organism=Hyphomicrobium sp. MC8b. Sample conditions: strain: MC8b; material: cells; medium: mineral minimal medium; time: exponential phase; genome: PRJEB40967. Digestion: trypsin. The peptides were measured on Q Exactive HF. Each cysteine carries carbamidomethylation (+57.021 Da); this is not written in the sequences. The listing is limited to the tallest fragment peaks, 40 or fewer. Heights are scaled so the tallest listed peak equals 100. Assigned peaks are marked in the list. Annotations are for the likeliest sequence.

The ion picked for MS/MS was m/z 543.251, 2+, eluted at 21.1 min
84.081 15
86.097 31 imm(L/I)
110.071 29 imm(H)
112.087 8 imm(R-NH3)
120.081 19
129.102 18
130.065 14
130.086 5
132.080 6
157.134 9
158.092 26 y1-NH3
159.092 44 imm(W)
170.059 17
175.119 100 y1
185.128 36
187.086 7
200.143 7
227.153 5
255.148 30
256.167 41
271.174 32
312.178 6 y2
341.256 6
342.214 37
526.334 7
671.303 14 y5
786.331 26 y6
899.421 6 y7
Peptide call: WLDQACHR
Posterior probability: 0.99
Modified residues: only the fixed ones; Formula: C46H68N16O13S; Share of listed intensity explained: 48%; Bond coverage: 5 of 7; Observed mass: 1084.487 Da